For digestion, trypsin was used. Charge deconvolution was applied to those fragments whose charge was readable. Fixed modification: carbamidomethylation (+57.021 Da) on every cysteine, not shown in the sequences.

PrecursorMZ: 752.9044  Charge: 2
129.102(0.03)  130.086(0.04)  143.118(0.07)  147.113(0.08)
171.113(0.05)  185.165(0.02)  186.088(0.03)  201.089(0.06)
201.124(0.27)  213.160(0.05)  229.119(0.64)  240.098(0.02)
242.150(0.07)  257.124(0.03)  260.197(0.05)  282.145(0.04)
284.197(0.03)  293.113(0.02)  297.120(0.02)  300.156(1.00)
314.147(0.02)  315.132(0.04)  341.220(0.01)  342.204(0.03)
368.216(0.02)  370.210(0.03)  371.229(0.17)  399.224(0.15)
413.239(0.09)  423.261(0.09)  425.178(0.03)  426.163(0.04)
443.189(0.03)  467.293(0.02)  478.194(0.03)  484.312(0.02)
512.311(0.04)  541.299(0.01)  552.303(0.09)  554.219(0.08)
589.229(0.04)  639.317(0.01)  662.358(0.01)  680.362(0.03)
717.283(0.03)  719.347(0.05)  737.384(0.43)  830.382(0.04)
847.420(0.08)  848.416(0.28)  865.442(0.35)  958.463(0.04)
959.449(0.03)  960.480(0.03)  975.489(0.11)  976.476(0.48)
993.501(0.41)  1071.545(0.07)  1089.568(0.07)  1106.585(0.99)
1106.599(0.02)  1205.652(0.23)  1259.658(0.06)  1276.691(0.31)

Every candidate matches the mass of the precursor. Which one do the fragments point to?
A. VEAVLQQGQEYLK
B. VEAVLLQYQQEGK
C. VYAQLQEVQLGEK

A, i.e. VEAVLQQGQEYLK. Matched b and y ion counts: 15 for A, 9 for B and 1 for C.

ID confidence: 99%
Ion assignments:
- y1-H2O, 129.102
- y1-NH3, 130.086
- internal AV-CO, 143.118
- y1, 147.113
- internal AV, 171.113
- internal VL-CO, 185.165
- internal QG, 186.088
- a2, 201.124
- internal VL, 213.160
- b2, 229.119
- internal LQ, 242.150
- internal QQ, 257.124
- y2, 260.197
- b3-H2O, 282.145
- internal AVL, 284.197
- internal EY, 293.113
- internal GQE-H2O, 297.120
- b3, 300.156
- internal QQG, 314.147
- internal GQE, 315.132
- internal VLQ, 341.220
- internal LQQ, 370.210
- a4, 371.229
- b4, 399.224
- internal EAVL, 413.239
- y3, 423.261
- internal QGQE, 443.189
- internal GQEY, 478.194
- a5, 484.312
- b5, 512.311
- y4, 552.303
- y5-H2O, 662.358
- y5, 680.362
- y6, 737.384
- y7-NH3, 848.416
- y7, 865.442
- y8-H2O, 975.489
- y8-NH3, 976.476
- y8, 993.501
- y9-NH3, 1089.568
- y9, 1106.585
- y10, 1205.652
- y11-NH3, 1259.658
- y11, 1276.691